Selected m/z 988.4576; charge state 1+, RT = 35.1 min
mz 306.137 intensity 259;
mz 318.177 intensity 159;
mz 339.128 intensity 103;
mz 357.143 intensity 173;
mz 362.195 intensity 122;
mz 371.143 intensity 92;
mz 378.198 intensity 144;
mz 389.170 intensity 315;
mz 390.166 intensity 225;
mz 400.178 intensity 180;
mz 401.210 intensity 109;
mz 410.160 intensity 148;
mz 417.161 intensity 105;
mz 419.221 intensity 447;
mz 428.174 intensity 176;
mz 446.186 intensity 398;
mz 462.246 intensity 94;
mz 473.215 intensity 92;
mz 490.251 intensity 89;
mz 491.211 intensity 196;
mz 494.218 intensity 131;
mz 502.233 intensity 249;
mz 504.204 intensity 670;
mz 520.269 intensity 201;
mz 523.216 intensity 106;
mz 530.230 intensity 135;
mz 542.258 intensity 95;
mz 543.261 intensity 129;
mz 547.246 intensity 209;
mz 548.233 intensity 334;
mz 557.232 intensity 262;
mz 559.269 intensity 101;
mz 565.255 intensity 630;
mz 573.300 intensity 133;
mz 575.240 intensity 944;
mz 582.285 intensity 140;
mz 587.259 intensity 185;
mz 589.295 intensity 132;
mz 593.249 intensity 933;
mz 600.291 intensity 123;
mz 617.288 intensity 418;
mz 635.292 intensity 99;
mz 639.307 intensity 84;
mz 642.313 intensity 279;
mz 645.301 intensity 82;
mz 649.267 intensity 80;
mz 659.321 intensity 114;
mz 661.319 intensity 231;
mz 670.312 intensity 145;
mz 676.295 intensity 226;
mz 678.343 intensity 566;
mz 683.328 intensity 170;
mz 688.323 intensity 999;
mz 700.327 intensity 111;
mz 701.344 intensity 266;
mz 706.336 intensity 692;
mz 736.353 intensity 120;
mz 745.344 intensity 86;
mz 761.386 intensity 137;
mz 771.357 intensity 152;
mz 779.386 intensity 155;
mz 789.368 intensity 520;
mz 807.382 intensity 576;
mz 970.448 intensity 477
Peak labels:
mz,ion
600.29,y5
701.34,y6 +T
389.17,b4
446.19,b5 +G
593.25,b6 +F
706.34,b7 +L
807.38,b8 +T
378.20,y3-H2O
582.29,y5-H2O
683.33,y6-H2O
371.14,b4-H2O
428.17,b5-H2O
575.24,b6-H2O
688.32,b7-H2O
789.37,b8-H2O
565.26,a6
678.34,a7
779.39,a8
970.45,precursor-H2O
306.14,int(TGF)
318.18,int(GFL)
419.22,int(TGFL)
Leading candidate: ASETGFLTY
Certainty: 0.99
Calculated mass: 987.4549 Da
Intensity explained: 56%
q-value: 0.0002
Protein match: WD repeat-containing protein 46 (WDR46, O15213)
Species: Homo sapiens
Precursor neutral mass: 987.450 Da

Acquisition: Organism(s): Homo sapiens. Conditions of this sample: material: pleural effusion cells; clinical group: epithelioid malignant pleural mesothelioma; extract: HLA class I peptides (W6/32 immunoprecipitation). Digestion: none; peptides measured without protease treatment. The mass spectrometer used for acquisition was Bruker Daltonics timsTOF series.